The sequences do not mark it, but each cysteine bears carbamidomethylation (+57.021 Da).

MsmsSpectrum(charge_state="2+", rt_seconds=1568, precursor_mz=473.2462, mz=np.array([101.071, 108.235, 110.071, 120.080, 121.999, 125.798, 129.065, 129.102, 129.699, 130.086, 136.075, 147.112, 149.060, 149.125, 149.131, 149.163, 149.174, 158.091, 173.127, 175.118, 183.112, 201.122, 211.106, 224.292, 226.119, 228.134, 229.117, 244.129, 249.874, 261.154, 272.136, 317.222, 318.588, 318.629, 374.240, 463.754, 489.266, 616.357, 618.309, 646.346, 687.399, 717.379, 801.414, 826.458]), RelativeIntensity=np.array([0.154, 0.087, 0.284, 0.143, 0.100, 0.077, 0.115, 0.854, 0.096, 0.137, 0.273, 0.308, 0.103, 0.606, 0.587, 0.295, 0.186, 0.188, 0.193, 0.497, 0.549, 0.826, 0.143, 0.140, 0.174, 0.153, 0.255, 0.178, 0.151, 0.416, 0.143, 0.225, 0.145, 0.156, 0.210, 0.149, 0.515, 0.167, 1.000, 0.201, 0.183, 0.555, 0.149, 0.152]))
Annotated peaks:
y(1): 147.11
y(2): 261.15
y(3): 374.24
y(4): 489.27
y(5): 618.31
y(6): 717.38
b(2): 229.12
y(1)-H2O: 129.10
y(1)-NH3: 130.09
y(2)-NH3: 244.13
b(2)-H2O: 211.11
a(2): 201.12
Possible sequences:
#1 EVVEDINK | near certain
Formula: C40H68N10O16 | Calculated monoisotopic mass: 944.4815 Da | Precursor error: -3.8 ppm | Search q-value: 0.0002 | Protein's organism: Homo sapiens | Measured neutral mass: 944.478 Da | Order not fixed by the main ion series: E1-V2

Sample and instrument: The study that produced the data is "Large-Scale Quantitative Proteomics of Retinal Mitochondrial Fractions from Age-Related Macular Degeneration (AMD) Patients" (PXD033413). Sample origin: Homo sapiens. Sample conditions: material: retinal pigment epithelium, organelle-enriched fraction; clinical group: early AMD (Minnesota Grading System stage 2). Digestion: trypsin. For these measurements the instrument was Orbitrap Fusion Lumos.